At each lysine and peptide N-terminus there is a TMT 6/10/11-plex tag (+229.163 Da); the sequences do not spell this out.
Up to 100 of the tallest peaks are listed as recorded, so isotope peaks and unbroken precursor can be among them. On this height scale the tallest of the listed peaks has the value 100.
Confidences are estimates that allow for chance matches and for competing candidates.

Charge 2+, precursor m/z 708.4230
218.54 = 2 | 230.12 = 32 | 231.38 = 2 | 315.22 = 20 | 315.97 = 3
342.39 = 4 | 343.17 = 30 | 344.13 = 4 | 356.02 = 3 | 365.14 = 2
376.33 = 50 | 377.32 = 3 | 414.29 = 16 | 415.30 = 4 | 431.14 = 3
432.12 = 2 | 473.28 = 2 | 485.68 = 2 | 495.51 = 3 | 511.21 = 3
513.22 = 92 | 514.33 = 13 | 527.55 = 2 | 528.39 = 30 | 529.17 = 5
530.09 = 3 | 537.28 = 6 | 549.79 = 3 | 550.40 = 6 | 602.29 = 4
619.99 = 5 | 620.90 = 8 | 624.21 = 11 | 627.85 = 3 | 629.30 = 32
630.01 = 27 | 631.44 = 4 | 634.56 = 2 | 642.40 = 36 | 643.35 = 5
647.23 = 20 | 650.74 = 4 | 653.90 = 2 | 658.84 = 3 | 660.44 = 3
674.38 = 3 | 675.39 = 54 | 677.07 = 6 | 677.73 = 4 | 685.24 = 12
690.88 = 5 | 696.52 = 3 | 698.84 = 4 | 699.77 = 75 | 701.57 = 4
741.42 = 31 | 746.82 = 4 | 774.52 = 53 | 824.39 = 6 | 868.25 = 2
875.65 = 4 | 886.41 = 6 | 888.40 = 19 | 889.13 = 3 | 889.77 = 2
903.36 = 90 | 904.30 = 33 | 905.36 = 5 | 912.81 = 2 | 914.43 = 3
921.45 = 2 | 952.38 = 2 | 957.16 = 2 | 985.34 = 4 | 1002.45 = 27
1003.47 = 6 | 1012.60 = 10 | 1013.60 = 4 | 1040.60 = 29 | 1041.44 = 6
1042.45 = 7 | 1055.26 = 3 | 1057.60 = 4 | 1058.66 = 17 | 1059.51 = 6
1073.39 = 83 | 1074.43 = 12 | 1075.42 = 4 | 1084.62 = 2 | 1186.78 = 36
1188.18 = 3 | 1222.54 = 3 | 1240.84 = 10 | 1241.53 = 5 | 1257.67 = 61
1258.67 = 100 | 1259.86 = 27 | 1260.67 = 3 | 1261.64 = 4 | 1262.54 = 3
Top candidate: IANFVEHK
Certainty: 99%
Mods: only the fixed ones
Chemical formula: C60[13C]8H108N14[15N]2O16
Mass error: -1.7 ppm
Share of listed intensity explained: 59%
Bonds covered: 7 of 7
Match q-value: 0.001
From protein: SEC23-interacting protein (SEC23IP, Q9Y6Y8)
Residues: 696-703
Precursor neutral mass: 1414.831 Da
Stretches of unproven order: none
Fragment matches: y1 (376.33) | y2 (513.22) | y3 (642.40) | y4 (741.42) | y5 (888.40) | y6 (1002.45) | y7 (1073.39) | b1 (343.17) | b2 (414.29) | b3 (528.39) | b4 (675.39) | b5 (774.52) | b6 (903.36) | b7 (1040.60) | y3-H2O (624.21) | b3-NH3 (511.21) | b6-NH3 (886.41) | a1 (315.22) | a7 (1012.60) | parent-H2O(2+) (699.77) | y1+i (377.32) | b2+i (415.30) | y2+i (514.33) | y3+i (643.35) | b6+i (904.30) | y6+i (1003.47) | b7+i (1041.44) | y7+i (1074.43)

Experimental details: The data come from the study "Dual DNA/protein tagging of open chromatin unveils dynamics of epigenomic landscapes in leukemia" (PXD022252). The sample derives from Homo sapiens. Conditions of this sample: material: nuclear lysate; extract: streptavidin enrichment of biotin-tagged chromatin proteins. Enzymatic digestion was performed using trypsin. The peptide ions were fragmented by CID; the mass spectrometer was LTQ Orbitrap. Expect fragment mass errors of up to 0.5 m/z.